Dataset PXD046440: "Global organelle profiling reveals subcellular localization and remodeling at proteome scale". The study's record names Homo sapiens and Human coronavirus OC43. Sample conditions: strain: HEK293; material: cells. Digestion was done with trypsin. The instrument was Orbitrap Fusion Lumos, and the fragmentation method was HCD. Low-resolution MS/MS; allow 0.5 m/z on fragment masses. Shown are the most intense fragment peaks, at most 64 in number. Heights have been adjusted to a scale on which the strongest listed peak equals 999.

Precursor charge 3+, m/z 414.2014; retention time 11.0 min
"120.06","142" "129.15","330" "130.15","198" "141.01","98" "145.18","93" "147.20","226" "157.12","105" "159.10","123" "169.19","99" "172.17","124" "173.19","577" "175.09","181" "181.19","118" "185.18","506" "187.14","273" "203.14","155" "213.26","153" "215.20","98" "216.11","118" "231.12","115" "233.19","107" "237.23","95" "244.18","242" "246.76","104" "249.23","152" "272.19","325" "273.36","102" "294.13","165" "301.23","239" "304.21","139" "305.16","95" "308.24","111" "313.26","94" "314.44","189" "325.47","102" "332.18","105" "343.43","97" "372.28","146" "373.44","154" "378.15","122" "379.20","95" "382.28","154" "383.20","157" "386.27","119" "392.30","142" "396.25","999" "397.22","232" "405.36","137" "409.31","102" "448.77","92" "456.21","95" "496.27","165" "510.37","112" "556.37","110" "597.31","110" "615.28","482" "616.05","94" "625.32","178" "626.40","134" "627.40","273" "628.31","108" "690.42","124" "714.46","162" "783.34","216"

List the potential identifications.
DGATLGTESHPR - confident, 99%

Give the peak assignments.
157.12 is y_1-H2O+; 173.19 is b_2+ or b_4++; 175.09 is y_1+; 216.11 is a_3+; 244.18 is b_3+; 272.19 is y_2+; 373.44 is b_8++; 392.30 is y_7++ or y_3-NH3+; 409.31 is y_3+; 448.77 is y_8++; 496.27 is y_4+; 625.32 is y_5+; 783.34 is y_7+

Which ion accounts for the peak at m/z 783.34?
For m/z 783.34, the assignment is y_7+: the last 7 residues (GTESHPR), charge 1+.